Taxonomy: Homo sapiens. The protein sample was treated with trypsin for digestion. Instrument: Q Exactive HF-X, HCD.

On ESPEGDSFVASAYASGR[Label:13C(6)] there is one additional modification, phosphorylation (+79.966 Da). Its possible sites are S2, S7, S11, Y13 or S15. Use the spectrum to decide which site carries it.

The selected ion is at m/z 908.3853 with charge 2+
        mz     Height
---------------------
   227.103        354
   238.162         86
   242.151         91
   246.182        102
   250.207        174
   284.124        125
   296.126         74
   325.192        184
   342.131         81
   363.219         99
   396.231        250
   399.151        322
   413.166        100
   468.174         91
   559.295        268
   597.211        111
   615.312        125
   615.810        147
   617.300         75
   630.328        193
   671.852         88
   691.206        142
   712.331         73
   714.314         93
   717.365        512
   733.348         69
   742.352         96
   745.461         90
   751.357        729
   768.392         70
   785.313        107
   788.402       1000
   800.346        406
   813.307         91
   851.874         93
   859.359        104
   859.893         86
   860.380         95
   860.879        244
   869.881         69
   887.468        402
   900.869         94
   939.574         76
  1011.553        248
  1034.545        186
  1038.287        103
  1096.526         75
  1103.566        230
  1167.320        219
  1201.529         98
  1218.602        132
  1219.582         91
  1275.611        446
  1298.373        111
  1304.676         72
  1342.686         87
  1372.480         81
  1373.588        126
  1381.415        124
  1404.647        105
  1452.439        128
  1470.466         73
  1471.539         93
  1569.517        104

The site is S7, and the peptide is written ESPEGDS[Phospho]FVASAYASGR[Label:13C(6)]. Ion(s) y7 at 717.365, y8 at 788.402 and y9 at 887.468: match for S7, no match for S11. There is a fit between y15(2+) at 800.346, y11 at 1201.529 and y13 at 1373.588 and S7, and none between y15(2+) at 800.346, y11 at 1201.529 and y13 at 1373.588 and S2. The ion evidence from y7 at 717.365, y8 at 788.402 and y9 at 887.468 matches a modified S7 and not a modification on Y13.

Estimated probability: 0.99
Peak labels: 227.103 internal PE, 238.162 y2, 284.124 internal PEG, 296.126 b3-H2O, 325.192 y3, 396.231 y4, 399.151 internal PEGD, 559.295 y5, 597.211 b6-H2O, 630.328 y6, 717.365 y7, 751.357 y15-H3PO4(2+), 788.402 y8, 800.346 y15(2+), 887.468 y9, 1034.545 y10, 1103.566 y11-H3PO4, 1201.529 y11, 1218.602 y12-H3PO4, 1275.611 y13-H3PO4, 1373.588 y13, 1404.647 y14-H3PO4